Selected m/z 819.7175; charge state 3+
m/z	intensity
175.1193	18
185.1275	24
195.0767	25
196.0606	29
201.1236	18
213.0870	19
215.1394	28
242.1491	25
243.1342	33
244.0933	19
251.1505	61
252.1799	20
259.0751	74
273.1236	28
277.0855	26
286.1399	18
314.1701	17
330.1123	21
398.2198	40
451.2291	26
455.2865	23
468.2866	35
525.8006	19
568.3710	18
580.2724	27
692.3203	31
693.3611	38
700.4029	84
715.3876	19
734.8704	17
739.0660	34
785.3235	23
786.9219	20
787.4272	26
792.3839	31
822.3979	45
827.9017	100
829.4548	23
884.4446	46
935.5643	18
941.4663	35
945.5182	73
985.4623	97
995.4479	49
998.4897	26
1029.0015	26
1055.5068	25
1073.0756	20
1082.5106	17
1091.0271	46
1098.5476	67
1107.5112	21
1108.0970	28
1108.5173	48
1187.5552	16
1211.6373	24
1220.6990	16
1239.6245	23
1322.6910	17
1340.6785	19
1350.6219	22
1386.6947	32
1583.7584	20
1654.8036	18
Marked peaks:
y1 185.1275
b2-CH4SO 213.0870
int(EL-CO) 215.1394
int(EL) 243.1342
int(DQ) 244.0933
b2-H2O 259.0751
b2 277.0855
y2 314.1701
b3-H2O 330.1123
y3 451.2291
y4 580.2724
y5 693.3611
y11++ 734.8704
b7-H2O 785.3235
y12++ 792.3839
y6 822.3979
y13++ 827.9017
y14++ 884.4446
y15++ 941.4663
y7 985.4623
y16++ 998.4897
y17++ 1055.5068
y18-NH3++ 1082.5106
y18++ 1091.0271
y8 1098.5476
y9 1211.6373
y10 1340.6785
y12 1583.7584
y13 1654.8036
Best candidate: EM[Oxidation]ANNNIADQELLYELEHER[Label:13C(6)15N(4)]
Estimated confidence: firm, 99%
PTMs: oxidation on M2 and a heavy SILAC label on R20 | Elemental formula: C96[13C]6H159N25[15N]4O39S | Calculated mass: 2456.1153 Da | Precursor error: +6.2 ppm | Explained intensity: 50% | Backbone bonds with an ion: 18 of 19 | Source protein: LD08718p (Regnase-1, Q8T0D9) | Position in protein: 182-201 | Taxon: Drosophila melanogaster | Observed mass: 2456.131 Da

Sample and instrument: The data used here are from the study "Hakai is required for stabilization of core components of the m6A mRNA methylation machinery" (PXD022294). Organism of origin: Drosophila melanogaster. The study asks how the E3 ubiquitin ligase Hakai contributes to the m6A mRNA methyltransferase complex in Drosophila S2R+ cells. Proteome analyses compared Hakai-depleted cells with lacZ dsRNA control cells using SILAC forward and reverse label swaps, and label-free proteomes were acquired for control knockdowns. Sample details: strain: S2R+; material: cells; silac mix: Hakai knockdown (heavy) vs lacZ control knockdown (light), forward. Cleaved with trypsin. Fragmentation by HCD; spectra measured on Q Exactive Plus.